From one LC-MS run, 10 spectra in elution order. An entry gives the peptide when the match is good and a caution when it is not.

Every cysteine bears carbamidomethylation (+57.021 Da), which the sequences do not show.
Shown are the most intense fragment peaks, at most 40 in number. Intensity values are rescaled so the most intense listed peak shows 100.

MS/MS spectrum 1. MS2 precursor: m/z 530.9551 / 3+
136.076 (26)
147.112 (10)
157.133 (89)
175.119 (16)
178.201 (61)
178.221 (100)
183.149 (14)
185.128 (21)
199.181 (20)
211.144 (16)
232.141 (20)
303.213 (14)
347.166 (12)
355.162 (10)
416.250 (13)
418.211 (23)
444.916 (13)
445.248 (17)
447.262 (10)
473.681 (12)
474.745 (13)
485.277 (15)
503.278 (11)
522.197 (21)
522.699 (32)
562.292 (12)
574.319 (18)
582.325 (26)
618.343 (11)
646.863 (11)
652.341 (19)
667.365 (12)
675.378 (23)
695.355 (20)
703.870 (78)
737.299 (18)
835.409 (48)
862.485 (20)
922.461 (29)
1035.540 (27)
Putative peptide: AINEKLGQYASPTAK
Chance of being right: 99%
Matched peaks: immonium Y at 136.076, y1 at 147.112, a2 at 157.133, b2 at 185.128, y4 at 416.250, y5-18 at 485.277, y5 at 503.278, y6 at 574.319, y11(2+) at 582.325, y13-17(2+) at 695.355, y13(2+) at 703.870, y9 at 922.461, y10 at 1035.540

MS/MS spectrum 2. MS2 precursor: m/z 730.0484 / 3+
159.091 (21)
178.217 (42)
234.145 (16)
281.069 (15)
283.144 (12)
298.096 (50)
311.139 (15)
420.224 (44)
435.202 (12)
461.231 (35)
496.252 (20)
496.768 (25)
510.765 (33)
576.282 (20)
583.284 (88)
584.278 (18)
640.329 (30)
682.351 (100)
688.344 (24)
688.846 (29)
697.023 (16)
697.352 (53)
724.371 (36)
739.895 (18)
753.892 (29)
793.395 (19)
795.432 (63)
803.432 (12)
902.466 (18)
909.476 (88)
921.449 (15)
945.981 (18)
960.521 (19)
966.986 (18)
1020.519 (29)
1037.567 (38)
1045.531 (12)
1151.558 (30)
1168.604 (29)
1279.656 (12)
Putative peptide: VGVEHRDQVMKNIVSGYTR
Chance of being right: 99%
Matched peaks: y5-18(2+) at 283.144, b8(2+) at 461.231, y4 at 496.252, b9(2+) at 510.765, b10(2+) at 576.282, y5 at 583.284, b11(2+) at 640.329, y6 at 682.351, b12-18(2+) at 688.344, b12-17(2+) at 688.846, y18(3+) at 697.023, b12(2+) at 697.352, p-17(3+) at 724.371, b13(2+) at 753.892, b7 at 793.395, y7 at 795.432, b14(2+) at 803.432, y15(2+) at 902.466, y8 at 909.476, b8 at 921.449, y16(2+) at 966.986, b9 at 1020.519, y9 at 1037.567, b10 at 1151.558, y10 at 1168.604, b11 at 1279.656

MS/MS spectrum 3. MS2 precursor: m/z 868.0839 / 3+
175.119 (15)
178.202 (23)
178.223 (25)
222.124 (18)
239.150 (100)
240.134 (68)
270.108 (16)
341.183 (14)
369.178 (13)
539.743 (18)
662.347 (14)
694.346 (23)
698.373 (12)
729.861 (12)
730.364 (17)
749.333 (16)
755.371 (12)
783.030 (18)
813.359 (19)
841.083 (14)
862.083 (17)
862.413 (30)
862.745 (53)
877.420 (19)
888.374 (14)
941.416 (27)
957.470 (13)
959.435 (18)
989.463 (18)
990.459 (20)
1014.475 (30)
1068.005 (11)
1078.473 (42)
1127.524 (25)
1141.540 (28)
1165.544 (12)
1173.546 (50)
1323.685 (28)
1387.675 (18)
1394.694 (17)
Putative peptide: QKPDGVFQEDAPVIHQEM[Oxidation]TGGFR
Chance of being right: 90%
Matched peaks: y1 at 175.119, b2-18 at 239.150, b2-17 at 240.134, internal PDG at 270.108, internal KPD at 341.183, internal PDGV at 369.178, y9(2+) at 539.743, y12-64(2+) at 662.347, y12(2+) at 694.346, y13(2+) at 729.861, y13(2+)+i at 730.364, b7-17 at 755.371, y7 at 813.359, p-18(3+) at 862.083, p-17(3+) at 862.413, p-17(3+)+i at 862.745, y8-64 at 877.420, y8 at 941.416, y17(2+) at 989.463, y9-64 at 1014.475, y9 at 1078.473, y21-64(2+) at 1141.540, y21(2+) at 1173.546, y12-64 at 1323.685, y12 at 1387.675

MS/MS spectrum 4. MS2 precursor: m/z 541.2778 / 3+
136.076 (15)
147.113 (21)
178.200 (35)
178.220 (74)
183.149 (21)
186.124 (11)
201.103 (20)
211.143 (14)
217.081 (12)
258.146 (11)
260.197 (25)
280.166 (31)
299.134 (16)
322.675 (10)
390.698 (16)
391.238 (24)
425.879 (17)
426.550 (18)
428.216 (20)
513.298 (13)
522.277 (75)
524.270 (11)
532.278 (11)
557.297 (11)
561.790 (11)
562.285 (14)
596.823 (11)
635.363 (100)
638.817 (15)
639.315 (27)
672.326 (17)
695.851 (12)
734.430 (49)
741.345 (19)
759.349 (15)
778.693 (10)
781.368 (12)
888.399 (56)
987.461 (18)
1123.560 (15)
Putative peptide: GKIEEDSEVLMMIK
Chance of being right: 99%
Matched peaks: y1 at 147.113, b2 at 186.124, internal SE at 217.081, y2 at 260.197, y3 at 391.238, y4 at 522.277, y9-18(2+) at 524.270, b5 at 557.297, y5 at 635.363, b6 at 672.326, y6 at 734.430, b7-18 at 741.345, b7 at 759.349, b8 at 888.399, b9 at 987.461

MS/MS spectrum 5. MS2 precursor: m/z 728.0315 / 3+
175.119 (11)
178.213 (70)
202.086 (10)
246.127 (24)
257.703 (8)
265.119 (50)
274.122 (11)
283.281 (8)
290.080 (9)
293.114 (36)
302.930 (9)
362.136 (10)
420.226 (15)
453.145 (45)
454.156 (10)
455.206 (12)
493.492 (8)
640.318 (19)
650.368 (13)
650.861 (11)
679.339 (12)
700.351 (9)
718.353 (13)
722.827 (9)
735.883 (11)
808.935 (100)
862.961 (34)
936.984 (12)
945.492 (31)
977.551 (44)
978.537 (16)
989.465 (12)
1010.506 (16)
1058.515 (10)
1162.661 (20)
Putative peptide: YECLPGYHGKPFSIICLK
Chance of being right: 90%
Matched peaks: internal CL-28 at 246.127, a2 at 265.119, internal CL at 274.122, internal EC at 290.080, b2 at 293.114, y3 at 420.226, b3 at 453.145, internal PGYH at 455.206, internal PGYHGK at 640.318, y11(2+) at 650.368, y14(2+) at 808.935, y16-17(2+) at 936.984, y16(2+) at 945.492, y8 at 977.551, y10 at 1162.661

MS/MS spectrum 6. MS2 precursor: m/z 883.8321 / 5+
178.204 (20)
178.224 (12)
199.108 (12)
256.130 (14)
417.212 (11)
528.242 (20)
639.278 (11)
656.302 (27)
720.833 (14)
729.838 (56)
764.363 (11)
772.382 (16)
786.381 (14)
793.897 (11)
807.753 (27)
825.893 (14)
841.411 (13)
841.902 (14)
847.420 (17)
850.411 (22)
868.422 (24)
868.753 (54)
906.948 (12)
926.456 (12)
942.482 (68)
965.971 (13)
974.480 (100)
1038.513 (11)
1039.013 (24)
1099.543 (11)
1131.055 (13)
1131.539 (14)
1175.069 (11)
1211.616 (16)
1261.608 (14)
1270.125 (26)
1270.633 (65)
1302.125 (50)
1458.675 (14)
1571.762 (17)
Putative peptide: TPFITHPGYDTGNGIQLPGTSGQQPTVGQQM[Oxidation]IFEEHGFRR
Chance of being right: 60%
Other candidates: anything else (40%)
Matched peaks: b2 at 199.108, internal PGT at 256.130, internal PGTSGQ at 528.242, b14-18(2+) at 720.833, b14(2+) at 729.838, b15(2+) at 786.381, y13-64(2+) at 793.897, y13(2+) at 825.893, b16-18(2+) at 841.411, b16-17(2+) at 841.902, b16(2+) at 850.411, y23(3+) at 868.422, y23(3+)+i at 868.753, b17(2+) at 906.948, y16-64(2+) at 942.482, y16-17(2+) at 965.971, y16(2+) at 974.480, y17(2+) at 1038.513, y17(2+)+i at 1039.013, y19(2+) at 1131.055, y23-64(2+) at 1270.125, y23-64(2+)+i at 1270.633, y23(2+) at 1302.125, b14 at 1458.675, b15 at 1571.762

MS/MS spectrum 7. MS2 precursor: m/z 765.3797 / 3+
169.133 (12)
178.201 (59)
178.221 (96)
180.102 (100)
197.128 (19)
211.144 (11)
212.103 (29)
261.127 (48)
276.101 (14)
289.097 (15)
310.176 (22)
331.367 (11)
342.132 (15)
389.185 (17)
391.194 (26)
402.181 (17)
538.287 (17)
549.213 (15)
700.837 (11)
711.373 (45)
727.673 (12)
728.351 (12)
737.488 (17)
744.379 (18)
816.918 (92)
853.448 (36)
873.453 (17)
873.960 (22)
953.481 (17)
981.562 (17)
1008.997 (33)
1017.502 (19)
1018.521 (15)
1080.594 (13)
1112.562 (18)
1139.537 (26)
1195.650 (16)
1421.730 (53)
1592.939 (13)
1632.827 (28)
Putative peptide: LM[Oxidation]QCLPNPEDVKMALEVYK
Chance of being right: 99%
Matched peaks: b2-64 at 197.128, internal LP at 211.144, internal PN at 212.103, b2 at 261.127, internal M[Oxidation]Q at 276.101, internal QC at 289.097, y2 at 310.176, internal PED at 342.132, b3 at 389.185, internal QCL at 402.181, y4 at 538.287, b4 at 549.213, y12(2+) at 711.373, y14(2+) at 816.918, y7 at 853.448, y15(2+) at 873.453, y15(2+)+i at 873.960, y16(2+) at 953.481, y17-17(2+) at 1008.997, y17(2+) at 1017.502, y10 at 1195.650, y12 at 1421.730, y14 at 1632.827

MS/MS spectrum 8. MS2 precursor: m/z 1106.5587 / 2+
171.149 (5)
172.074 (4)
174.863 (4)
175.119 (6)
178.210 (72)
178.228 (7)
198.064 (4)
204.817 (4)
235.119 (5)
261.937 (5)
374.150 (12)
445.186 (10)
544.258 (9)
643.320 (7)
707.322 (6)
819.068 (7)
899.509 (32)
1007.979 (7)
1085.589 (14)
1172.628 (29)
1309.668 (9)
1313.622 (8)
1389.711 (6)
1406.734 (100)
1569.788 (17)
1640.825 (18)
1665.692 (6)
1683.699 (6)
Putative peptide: VVGGCVAYPHSWPWQISLR
Chance of being right: 90%
Matched peaks: a2 at 171.149, y1 at 175.119, internal PH at 235.119, internal VGGC at 374.150, b7 at 643.320, y7 at 899.509, y8 at 1085.589, y9 at 1172.628, y10 at 1309.668, b12 at 1313.622, y11-17 at 1389.711, y11 at 1406.734, y12 at 1569.788, y13 at 1640.825

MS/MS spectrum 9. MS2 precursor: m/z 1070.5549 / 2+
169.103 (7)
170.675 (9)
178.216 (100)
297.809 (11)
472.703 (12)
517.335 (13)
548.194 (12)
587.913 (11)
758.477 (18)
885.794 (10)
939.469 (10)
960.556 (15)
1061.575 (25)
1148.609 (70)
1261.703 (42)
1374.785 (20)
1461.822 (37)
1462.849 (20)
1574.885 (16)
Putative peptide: YEDGTLSLISTSDLQSGIIK
Chance of being right: 90%
Matched peaks: y5 at 517.335, b5-18 at 548.194, y7 at 758.477, y10 at 1061.575, y11 at 1148.609, y12 at 1261.703, y13 at 1374.785, y14 at 1461.822, y15 at 1574.885

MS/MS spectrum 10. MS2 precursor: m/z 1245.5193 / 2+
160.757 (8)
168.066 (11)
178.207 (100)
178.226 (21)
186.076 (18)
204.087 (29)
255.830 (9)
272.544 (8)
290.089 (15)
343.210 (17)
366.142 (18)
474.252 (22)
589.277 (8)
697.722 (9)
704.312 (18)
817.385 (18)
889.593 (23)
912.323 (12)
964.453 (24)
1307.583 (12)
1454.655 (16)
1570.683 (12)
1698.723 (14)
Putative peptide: LGTM[Oxidation]DEEEDFDDLFLDDMPAR
Chance of being right: 90%
Matched peaks: y3 at 343.210, y4 at 474.252, y5 at 589.277, y6 at 704.312, y7 at 817.385, y8 at 964.453, y11 at 1307.583, y12 at 1454.655, y14 at 1698.723

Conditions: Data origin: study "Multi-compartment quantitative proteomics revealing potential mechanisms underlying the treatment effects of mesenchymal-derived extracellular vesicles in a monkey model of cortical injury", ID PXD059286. Species: Macaca mulatta. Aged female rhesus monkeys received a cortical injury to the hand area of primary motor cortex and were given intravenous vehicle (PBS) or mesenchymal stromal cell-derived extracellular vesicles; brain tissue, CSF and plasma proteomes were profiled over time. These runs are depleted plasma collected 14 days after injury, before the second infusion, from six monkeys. Sample details: material: depleted plasma; health: cortical injury of primary motor cortex; time: 14 days after injury (before second infusion). Enzyme: trypsin. For these measurements the instrument was Orbitrap Fusion Lumos and fragmentation was done by HCD.